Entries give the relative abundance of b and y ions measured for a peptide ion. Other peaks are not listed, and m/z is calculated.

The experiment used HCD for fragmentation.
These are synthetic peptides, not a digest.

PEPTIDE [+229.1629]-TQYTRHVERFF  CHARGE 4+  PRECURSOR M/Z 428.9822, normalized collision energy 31
166.086|84 = y1,
313.155|42 = y2,
331.218|366 = b1,
339.521|98 = b6 3+,
349.187|127 = y5 2+,
415.558|28 = b8 3+,
417.716|127 = y6 2+,
418.884|42 = y9 3+,
440.248|464 = b5 2+,
459.276|492 = b2,
467.591|127 = b9 3+,
469.256|211 = y3,
495.767|155 = y7 2+,
508.777|492 = b6 2+,
546.291|999 = y8 2+,
598.298|605 = y4,
622.340|70 = b3,
622.833|42 = b8 2+,
627.823|844 = y9 2+,
691.852|42 = y10 2+,
697.367|197 = y5,
834.426|56 = y6,
879.489|42 = b5

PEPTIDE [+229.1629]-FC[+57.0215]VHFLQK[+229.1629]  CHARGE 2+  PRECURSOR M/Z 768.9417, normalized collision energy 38
376.276|519 = y1,
377.239|410 = b1,
387.202|120 = b4 2+,
451.276|40 = y5 2+,
460.736|30 = b5 2+,
504.334|460 = y2,
537.269|999 = b2,
580.826|30 = y7 2+,
581.307|20 = b7 2+,
617.418|559 = y3,
636.338|599 = b3,
764.487|529 = y4,
773.397|729 = b4,
901.546|420 = y5,
920.465|370 = b5,
1000.614|80 = y6,
1033.549|170 = b6,
1160.645|90 = y7,
1161.608|100 = b7

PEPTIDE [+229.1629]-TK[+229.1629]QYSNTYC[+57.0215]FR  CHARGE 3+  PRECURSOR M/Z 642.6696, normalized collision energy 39
175.119|999 = y1,
322.187|170 = y2,
331.218|240 = b1,
344.742|300 = b2 2+,
408.771|490 = b3 2+,
482.218|150 = y3,
490.302|320 = b4 2+,
533.818|350 = b5 2+,
590.840|749 = b6 2+,
641.364|959 = b7 2+,
645.281|190 = y4,
722.895|280 = b8 2+,
746.329|160 = y5,
798.396|260 = y10 2+,
802.911|180 = b9 2+,
860.372|190 = y6,
947.404|290 = y7,
1110.467|200 = y8,
1238.526|110 = y9,
1595.784|30 = y10

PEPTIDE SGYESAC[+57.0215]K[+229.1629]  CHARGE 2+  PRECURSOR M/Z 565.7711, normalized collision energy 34
145.061|30 = b2,
308.124|280 = b3,
347.691|20 = y4 2+,
376.276|380 = y1,
412.213|30 = y5 2+,
437.167|120 = b4,
493.744|40 = y6 2+,
524.199|40 = b5,
536.306|869 = y2,
595.236|20 = b6,
607.344|599 = y3,
694.376|999 = y4,
823.418|330 = y5

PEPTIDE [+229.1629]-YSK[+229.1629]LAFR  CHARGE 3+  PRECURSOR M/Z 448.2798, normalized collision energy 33
175.119|829 = y1,
322.187|50 = y2,
393.224|150 = y3,
419.265|420 = b3 2+,
432.287|60 = y5 2+,
475.807|769 = b4 2+,
506.309|50 = y4,
511.326|999 = b5 2+,
584.860|480 = b6 2+

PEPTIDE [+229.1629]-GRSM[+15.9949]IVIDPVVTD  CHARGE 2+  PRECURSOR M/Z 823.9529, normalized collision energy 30
235.092|90 = y2,
334.161|30 = y3,
445.260|30 = b6 2+,
501.802|40 = b7 2+,
530.282|120 = y5,
559.315|999 = b8 2+,
607.842|160 = b9 2+,
645.309|10 = y6,
657.376|420 = b10 2+,
706.910|290 = b11 2+,
757.434|100 = b12 2+,
889.513|10 = b6,
1002.597|30 = b7,
1117.624|140 = b8,
1313.745|40 = b10,
1412.813|10 = b11

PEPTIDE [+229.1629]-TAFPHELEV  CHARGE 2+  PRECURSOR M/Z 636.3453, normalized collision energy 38
247.129|10 = y2,
331.218|30 = b1,
392.221|839 = b5 2+,
402.255|180 = b2,
456.742|949 = b6 2+,
513.284|140 = b7 2+,
549.323|999 = b3,
577.806|100 = b8 2+,
626.314|10 = y5,
646.376|110 = b4,
723.367|10 = y6,
783.435|60 = b5,
912.478|20 = b6

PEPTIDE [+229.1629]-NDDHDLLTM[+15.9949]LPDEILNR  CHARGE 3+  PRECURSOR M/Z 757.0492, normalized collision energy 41
175.119|70 = y1,
289.162|20 = y2,
344.213|10 = b1,
356.167|140 = b4 2+,
402.246|30 = y3,
413.680|999 = b5 2+,
459.240|80 = b2,
470.222|190 = b6 2+,
515.330|60 = y4,
526.764|30 = b7 2+,
574.267|280 = b3,
644.373|140 = y5,
711.326|30 = b4,
759.400|40 = y6,
826.353|130 = b5,
856.452|210 = y7,
939.437|30 = b6,
969.536|50 = y8